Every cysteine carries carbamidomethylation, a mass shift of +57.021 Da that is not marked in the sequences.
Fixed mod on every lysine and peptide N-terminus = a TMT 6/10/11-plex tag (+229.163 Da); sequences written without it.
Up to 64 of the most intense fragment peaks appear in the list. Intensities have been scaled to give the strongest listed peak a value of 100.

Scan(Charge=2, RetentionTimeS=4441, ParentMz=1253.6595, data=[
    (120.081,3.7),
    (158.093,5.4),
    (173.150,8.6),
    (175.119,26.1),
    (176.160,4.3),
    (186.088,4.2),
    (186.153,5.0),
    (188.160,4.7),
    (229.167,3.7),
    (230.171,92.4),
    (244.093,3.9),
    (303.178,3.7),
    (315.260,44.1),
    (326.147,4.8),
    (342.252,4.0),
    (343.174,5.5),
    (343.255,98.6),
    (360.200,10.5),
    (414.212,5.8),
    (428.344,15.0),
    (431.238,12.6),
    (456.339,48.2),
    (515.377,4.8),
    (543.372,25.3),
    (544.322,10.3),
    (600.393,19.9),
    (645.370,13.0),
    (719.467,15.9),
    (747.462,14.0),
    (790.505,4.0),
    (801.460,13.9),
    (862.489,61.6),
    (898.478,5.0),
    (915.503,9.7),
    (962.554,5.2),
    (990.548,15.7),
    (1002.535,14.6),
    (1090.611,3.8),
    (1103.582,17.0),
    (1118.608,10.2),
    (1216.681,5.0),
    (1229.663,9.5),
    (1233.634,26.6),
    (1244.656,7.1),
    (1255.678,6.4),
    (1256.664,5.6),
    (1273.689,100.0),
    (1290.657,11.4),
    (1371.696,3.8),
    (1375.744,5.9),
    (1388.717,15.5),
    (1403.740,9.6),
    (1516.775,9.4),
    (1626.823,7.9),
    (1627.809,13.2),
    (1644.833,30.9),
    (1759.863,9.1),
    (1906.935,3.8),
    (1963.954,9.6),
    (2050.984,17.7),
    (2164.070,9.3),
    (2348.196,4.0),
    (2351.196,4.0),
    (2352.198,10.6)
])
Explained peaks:
  175.119 y1
  303.178 y2
  360.200 y3
  431.238 y4
  544.322 y5
  645.370 y6
  801.460 y8
  915.503 y9
  1002.535 y10
  1103.582 y11
  1273.689 y13
  1388.717 y14
  1516.775 y15
  1644.833 y16
  1759.863 y17
  1906.935 y18
  1963.954 y19
  2050.984 y20
  2164.070 y21
  343.255 b1
  456.339 b2
  543.372 b3
  600.393 b4
  747.462 b5
  862.489 b6
  990.548 b7
  1118.608 b8
  1233.634 b9
  1290.657 b10
  1403.740 b11
  158.093 y1-NH3
  343.174 y3-NH3
  414.212 y4-NH3
  898.478 y9-NH3
  1255.678 y13-H2O
  1256.664 y13-NH3
  1371.696 y14-NH3
  1626.823 y16-H2O
  1627.809 y16-NH3
  315.260 a1
  428.344 a2
  515.377 a3
  719.467 a5
  962.554 a7
  1090.611 a8
  1375.744 a11
  1244.656 p-H2O++
  186.088 internal-GQ
  244.093 internal-DQ
  120.081 imm F
  230.171 whole tag
Match: LISGFDQQDGLTSNGVTLAGQR, probability 0.99
Formula: C104[13C]4H177N30[15N]O37 | Mass error: +0.7 ppm | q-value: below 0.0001 | Protein match: Profilin (chic, P25843) | Residues: 46-67 | Organism: Drosophila melanogaster | Neutral mass: 2505.304 Da | Residues the ladder does not order: G15-V16

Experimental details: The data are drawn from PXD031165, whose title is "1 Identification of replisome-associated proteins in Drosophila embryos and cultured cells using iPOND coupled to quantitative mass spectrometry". The sample analysed here came from Drosophila melanogaster. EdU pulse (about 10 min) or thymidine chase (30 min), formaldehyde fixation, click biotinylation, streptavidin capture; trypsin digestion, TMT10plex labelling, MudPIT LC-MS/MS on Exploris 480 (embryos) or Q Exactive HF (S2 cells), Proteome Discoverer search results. Sample conditions: extract: iPOND streptavidin pull-down of EdU-labelled nascent chromatin; multiplexed conditions: EdU pulse and thymidine chase replicates. Proteins were proteolysed with trypsin. Fragmentation method: HCD.